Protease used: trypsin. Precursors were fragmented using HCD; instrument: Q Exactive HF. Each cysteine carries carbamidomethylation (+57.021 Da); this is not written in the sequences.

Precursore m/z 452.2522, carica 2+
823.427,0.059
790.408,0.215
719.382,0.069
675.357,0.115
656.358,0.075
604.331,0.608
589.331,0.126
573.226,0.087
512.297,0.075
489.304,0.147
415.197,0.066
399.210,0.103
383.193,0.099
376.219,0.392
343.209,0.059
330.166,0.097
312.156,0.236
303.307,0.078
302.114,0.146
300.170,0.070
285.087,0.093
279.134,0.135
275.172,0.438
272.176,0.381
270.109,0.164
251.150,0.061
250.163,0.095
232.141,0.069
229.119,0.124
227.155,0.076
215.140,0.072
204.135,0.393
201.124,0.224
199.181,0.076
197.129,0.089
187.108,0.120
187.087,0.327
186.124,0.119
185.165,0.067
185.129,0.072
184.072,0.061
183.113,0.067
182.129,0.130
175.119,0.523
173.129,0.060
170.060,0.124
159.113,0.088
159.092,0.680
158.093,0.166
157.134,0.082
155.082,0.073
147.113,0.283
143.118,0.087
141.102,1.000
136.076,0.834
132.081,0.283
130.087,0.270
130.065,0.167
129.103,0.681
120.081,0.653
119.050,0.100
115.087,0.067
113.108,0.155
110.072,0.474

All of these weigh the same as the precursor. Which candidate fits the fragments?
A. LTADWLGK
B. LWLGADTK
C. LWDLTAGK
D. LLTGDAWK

C

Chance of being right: 99%
Explained peaks:
129.103: y1-H2O+
130.087: y1-NH3+
147.113: y1+
159.092: Imm-W
186.124: y2-H2O+
187.108: y2-NH3+
204.135: y2+
272.176: a2+
275.172: y3+
300.170: b2+
312.156: internal DLT-H2O
330.166: internal DLT
376.219: y4+
415.197: b3+
489.304: y5+
604.331: y6+
790.408: y7+